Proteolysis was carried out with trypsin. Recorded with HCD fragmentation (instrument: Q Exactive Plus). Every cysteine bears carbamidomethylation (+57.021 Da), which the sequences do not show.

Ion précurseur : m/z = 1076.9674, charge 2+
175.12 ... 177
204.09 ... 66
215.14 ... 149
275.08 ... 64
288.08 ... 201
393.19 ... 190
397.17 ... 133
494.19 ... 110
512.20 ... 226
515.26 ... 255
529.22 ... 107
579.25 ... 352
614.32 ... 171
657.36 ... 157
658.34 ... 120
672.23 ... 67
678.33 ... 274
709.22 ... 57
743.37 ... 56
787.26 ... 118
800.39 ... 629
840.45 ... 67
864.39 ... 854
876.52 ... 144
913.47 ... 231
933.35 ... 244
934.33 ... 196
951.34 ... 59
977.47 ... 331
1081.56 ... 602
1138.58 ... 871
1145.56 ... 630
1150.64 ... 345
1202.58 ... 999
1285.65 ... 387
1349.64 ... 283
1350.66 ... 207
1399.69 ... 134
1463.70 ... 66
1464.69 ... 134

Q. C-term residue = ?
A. Arginine [R].

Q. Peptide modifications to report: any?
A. Yes, record oxidation on M19.

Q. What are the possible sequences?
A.
1. ELGDDCNFGPALGEVGEAM[Oxidation]R: 99%

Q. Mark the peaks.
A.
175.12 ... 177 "y1"
204.09 ... 66 "unassigned"
215.14 ... 149 "a2"
275.08 ... 64 "internal CN"
288.08 ... 201 "internal GDD"
393.19 ... 190 "y3"
397.17 ... 133 "b4-H2O"
494.19 ... 110 "unassigned"
512.20 ... 226 "b5-H2O"
515.26 ... 255 "y5-CH4SO"
529.22 ... 107 "unassigned"
579.25 ... 352 "y5"
614.32 ... 171 "y6-CH4SO"
657.36 ... 157 "unassigned"
658.34 ... 120 "unassigned"
672.23 ... 67 "b6-H2O"
678.33 ... 274 "y6"
709.22 ... 57 "unassigned"
743.37 ... 56 "unassigned"
787.26 ... 118 "b7-NH3"
800.39 ... 629 "y8-CH4SO"
840.45 ... 67 "unassigned"
864.39 ... 854 "y8"
876.52 ... 144 "unassigned"
913.47 ... 231 "y9-CH4SO"
933.35 ... 244 "b8-H2O"
934.33 ... 196 "b8-NH3"
951.34 ... 59 "b8"
977.47 ... 331 "y9"
1081.56 ... 602 "y11-CH4SO"
1138.58 ... 871 "y12-CH4SO"
1145.56 ... 630 "y11"
1150.64 ... 345 "unassigned"
1202.58 ... 999 "y12"
1285.65 ... 387 "y13-CH4SO"
1349.64 ... 283 "y13"
1350.66 ... 207 "unassigned"
1399.69 ... 134 "y14-CH4SO"
1463.70 ... 66 "y14"
1464.69 ... 134 "unassigned"

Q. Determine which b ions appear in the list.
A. b8.

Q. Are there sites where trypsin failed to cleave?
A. None.

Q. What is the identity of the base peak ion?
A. m/z 1202.58 corresponds to y12, i.e. the last 12 residues (GPALGEVGEAMR), charge 1+.